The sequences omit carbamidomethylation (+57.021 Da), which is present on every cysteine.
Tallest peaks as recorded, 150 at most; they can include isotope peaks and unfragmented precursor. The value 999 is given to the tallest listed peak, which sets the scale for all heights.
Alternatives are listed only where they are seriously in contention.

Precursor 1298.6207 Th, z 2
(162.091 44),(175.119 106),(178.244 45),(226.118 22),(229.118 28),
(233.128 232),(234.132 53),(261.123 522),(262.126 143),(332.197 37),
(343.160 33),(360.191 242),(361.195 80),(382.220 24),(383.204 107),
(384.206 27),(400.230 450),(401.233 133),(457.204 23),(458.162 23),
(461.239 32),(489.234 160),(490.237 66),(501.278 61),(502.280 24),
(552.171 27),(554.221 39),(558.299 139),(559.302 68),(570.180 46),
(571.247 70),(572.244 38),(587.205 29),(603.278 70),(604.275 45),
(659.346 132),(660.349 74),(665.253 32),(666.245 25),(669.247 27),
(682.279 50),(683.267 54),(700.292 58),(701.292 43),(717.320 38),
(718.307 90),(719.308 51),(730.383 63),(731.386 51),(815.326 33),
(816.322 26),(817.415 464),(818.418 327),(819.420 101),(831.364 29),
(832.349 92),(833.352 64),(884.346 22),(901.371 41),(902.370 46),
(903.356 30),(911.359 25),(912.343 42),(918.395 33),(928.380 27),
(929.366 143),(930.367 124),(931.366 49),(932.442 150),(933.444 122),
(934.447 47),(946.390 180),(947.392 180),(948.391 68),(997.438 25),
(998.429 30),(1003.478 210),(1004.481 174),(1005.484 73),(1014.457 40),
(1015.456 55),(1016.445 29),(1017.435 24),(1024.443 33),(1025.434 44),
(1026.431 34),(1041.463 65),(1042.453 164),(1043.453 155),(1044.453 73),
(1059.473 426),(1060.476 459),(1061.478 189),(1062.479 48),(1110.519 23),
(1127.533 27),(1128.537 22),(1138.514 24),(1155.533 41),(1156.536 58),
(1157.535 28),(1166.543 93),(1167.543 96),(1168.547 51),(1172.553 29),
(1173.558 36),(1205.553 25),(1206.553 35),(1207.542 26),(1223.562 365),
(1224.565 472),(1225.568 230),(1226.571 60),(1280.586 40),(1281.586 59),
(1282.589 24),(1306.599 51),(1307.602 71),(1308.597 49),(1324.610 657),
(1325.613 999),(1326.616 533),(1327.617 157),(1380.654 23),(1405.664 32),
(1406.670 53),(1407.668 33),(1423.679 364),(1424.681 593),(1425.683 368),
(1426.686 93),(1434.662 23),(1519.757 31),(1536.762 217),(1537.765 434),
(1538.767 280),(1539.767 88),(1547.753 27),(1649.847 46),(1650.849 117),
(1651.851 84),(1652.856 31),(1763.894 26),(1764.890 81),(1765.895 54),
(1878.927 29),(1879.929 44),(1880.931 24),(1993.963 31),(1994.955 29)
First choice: [Formyl]-YAVENNNNLLVTGYADSATGTPQR
Reliability: about even
Runners-up: none
Observed mass: 2595.227 Da
Peak labels: 175.119 = y1, 226.118 = internal-PQ, 229.118 = internal-VE, 343.160 = internal-VEN, 382.220 = y3-H2O, 383.204 = y3-NH3, 384.206 = y3-NH3 isotope, 400.230 = y3, 401.233 = y3 isotope, 457.204 = internal-VENN, 501.278 = y4, 502.280 = y4 isotope, 558.299 = y5, 559.302 = y5 isotope, 603.278 = y12-H2O^2, 659.346 = y6, 660.349 = y6 isotope, 730.383 = y7, 731.386 = y7 isotope, 815.326 = b7-H2O, 816.322 = b7-H2O isotope, 817.415 = y8, 818.418 = y8 isotope, 819.420 = y8 2nd isotope, 929.366 = b8-H2O, 930.367 = b8-H2O isotope, 931.366 = b8-H2O 2nd isotope, 932.442 = y9, 933.444 = y9 isotope, 934.447 = y9 2nd isotope, 1003.478 = y10, 1004.481 = y10 isotope, 1005.484 = y10 2nd isotope, 1042.453 = b9-H2O, 1043.453 = b9-H2O isotope, 1044.453 = b9-H2O 2nd isotope, 1060.476 = b9, 1061.478 = b9 isotope, 1062.479 = b9 2nd isotope, 1155.533 = b10-H2O, 1156.536 = b10-NH3, 1157.535 = b10-NH3 isotope, 1166.543 = y11, 1167.543 = y11 isotope, 1168.547 = y11 2nd isotope, 1173.558 = b10, 1205.553 = y12-H2O, 1206.553 = y12-H2O isotope, 1223.562 = y12, 1224.565 = y12 isotope, 1225.568 = y12 2nd isotope, 1226.571 = y12 3rd isotope, 1306.599 = y13-H2O, 1307.602 = y13-H2O isotope, 1308.597 = y13-H2O 2nd isotope, 1324.610 = y13, 1325.613 = y13 isotope, 1326.616 = y13 2nd isotope, 1327.617 = y13 3rd isotope, 1405.664 = y14-H2O, 1406.670 = y14-H2O isotope, 1407.668 = y14-H2O 2nd isotope, 1423.679 = y14, 1424.681 = y14 isotope, 1425.683 = y14 2nd isotope, 1426.686 = y14 3rd isotope, 1536.762 = y15, 1649.847 = y16, 1763.894 = y17

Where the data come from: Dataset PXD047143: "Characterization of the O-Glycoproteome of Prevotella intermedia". Species of origin: Prevotella intermedia ATCC 25611 = DSM 20706. The sample: strain: ATCC 25611. Enzyme used for proteolysis: trypsin. Instrument: Orbitrap Fusion Lumos.